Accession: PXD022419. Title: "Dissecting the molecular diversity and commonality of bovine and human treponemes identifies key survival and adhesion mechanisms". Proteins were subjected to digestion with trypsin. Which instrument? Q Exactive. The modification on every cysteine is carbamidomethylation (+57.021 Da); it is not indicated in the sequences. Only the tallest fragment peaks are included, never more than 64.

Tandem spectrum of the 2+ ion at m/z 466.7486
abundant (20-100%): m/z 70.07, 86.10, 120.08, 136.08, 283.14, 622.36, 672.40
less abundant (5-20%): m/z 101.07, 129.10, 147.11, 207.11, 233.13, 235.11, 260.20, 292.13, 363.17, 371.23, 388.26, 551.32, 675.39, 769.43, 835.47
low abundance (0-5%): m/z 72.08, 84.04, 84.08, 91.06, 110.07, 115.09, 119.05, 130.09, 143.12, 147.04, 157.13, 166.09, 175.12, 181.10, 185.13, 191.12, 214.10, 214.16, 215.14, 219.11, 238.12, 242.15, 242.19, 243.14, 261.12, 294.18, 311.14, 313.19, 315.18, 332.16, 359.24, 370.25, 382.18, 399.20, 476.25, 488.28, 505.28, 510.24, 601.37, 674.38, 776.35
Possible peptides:
* YFAYQLK: 0.99
Mass error: +2.5 ppm; Intensity explained: 75%; Bonds covered: 6 of 6; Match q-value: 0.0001; Measured neutral mass: 931.483 Da
Annotation:
  147.11 y(1)+
  260.20 y(2)+
  388.26 y(3)+
  551.32 y(4)+
  622.36 y(5)+
  769.43 y(6)+
  311.14 b(2)+
  382.18 b(3)+
  129.10 y(1)-H2O+
  130.09 y(1)-NH3+
  242.19 y(2)-H2O+
  370.25 y(3)-H2O+
  371.23 y(3)-NH3+
  283.14 a(2)+
  191.12 int FA-CO
  207.11 int AY-CO
  214.16 int QL-CO
  219.11 int FA
  235.11 int AY
  242.15 int QL
  292.13 int YQ
  363.17 int AYQ
  476.25 int AYQL
  510.24 int FAYQ
  84.04 Imm-Q-NH3
  84.08 Imm-K-NH3
  86.10 Imm-L/I
  101.07 Imm-Q
  120.08 Imm-F
  136.08 Imm-Y